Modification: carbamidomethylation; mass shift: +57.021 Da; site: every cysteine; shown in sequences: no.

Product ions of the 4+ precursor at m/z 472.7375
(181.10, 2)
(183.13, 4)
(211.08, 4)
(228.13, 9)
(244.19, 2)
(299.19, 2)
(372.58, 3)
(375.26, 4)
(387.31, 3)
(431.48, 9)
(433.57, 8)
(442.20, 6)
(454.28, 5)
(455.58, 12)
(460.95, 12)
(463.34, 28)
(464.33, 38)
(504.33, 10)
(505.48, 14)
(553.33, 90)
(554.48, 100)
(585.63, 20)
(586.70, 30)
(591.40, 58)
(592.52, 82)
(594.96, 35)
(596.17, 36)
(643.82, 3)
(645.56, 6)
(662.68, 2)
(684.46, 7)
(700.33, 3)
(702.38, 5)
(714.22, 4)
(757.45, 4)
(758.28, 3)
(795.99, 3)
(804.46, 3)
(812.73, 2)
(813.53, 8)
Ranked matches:
  LNFSHGTHEYHAETIK[Label:2H(4)] [0.99]
Mods: a SILAC label on K16
Precursor error: -0.2 ppm
Cleavages seen: 7 of 15
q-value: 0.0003
Precursor neutral mass: 1886.921 Da
Annotation:
(181.10, 2) = unassigned
(183.13, 4) = y3^2
(211.08, 4) = b2-NH3
(228.13, 9) = b2
(244.19, 2) = unassigned
(299.19, 2) = unassigned
(372.58, 3) = unassigned
(375.26, 4) = b3
(387.31, 3) = unassigned
(431.48, 9) = unassigned
(433.57, 8) = y7^2
(442.20, 6) = unassigned
(454.28, 5) = unassigned
(455.58, 12) = unassigned
(460.95, 12) = unassigned
(463.34, 28) = unassigned
(464.33, 38) = unassigned
(504.33, 10) = unassigned
(505.48, 14) = y13^3
(553.33, 90) = unassigned
(554.48, 100) = y14^3
(585.63, 20) = unassigned
(586.70, 30) = unassigned
(591.40, 58) = unassigned
(592.52, 82) = y15^3
(594.96, 35) = unassigned
(596.17, 36) = unassigned
(643.82, 3) = unassigned
(645.56, 6) = y11^2
(662.68, 2) = unassigned
(684.46, 7) = y6-H2O
(700.33, 3) = unassigned
(702.38, 5) = y6
(714.22, 4) = unassigned
(757.45, 4) = unassigned
(758.28, 3) = unassigned
(795.99, 3) = unassigned
(804.46, 3) = unassigned
(812.73, 2) = unassigned
(813.53, 8) = unassigned

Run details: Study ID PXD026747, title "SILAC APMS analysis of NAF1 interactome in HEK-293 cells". Taxon: Homo sapiens. Affinity purification of GFP-tagged H/ACA RNP proteins (NAF1, NHP2, GAR1) from inducible HEK293 cells with SILAC labelling against control cells without the tagged protein. The aim is to map the interactome and the assembly intermediates of box H/ACA RNPs. The peptides come from proteins digested with trypsin. Note that the instrument was LTQ Orbitrap Elite. Fragment masses are of low resolution, good to about 0.5 m/z.